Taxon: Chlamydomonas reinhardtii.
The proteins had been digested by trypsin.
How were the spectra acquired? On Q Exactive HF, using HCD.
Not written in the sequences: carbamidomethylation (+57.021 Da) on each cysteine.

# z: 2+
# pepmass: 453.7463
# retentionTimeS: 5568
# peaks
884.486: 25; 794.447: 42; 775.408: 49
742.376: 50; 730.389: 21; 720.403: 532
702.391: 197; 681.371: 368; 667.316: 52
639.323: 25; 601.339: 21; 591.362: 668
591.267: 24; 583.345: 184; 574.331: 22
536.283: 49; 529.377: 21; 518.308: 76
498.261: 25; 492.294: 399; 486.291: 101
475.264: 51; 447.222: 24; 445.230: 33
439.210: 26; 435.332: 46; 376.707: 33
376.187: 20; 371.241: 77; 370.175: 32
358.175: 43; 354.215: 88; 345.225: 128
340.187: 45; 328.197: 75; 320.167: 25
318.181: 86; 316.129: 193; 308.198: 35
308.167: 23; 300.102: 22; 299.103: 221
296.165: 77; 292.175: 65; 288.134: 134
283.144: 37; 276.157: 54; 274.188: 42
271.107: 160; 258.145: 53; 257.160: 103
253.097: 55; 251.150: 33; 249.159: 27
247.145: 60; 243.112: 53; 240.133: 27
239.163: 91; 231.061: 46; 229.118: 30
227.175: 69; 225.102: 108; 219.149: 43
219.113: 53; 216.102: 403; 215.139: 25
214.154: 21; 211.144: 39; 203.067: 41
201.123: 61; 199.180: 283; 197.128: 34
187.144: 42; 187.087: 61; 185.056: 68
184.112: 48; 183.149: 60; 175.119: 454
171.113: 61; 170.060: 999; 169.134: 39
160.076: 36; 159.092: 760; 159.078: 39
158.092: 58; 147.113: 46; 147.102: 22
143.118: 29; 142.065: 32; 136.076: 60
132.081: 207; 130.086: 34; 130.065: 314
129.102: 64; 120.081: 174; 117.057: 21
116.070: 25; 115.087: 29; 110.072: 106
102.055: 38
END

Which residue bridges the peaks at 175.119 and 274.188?
Here the gap is 99.069, a match for valine (V) with its residue mass of 99.068.

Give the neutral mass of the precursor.
905.478 Da, the result of (m/z minus 1.00728) times 2.

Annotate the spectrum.
immonium E 102.055; immonium F 120.081; y1-NH3 158.092; immonium W 159.092; y1 175.119; y2-NH3 257.160; y2 274.188; a2 288.134; b2 316.129; internal VFA 318.181; y3-NH3 328.197; y3 345.225; internal EVF-H2O 358.175; internal EVF 376.187; prec-NH3^2+ 445.230; internal EVFA 447.222; y4-NH3 475.264; y4 492.294; y5-NH3 574.331; y5 591.362; y6-H2O 702.391; y6 720.403

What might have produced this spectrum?
WEVFAVR
Confidence: 0.99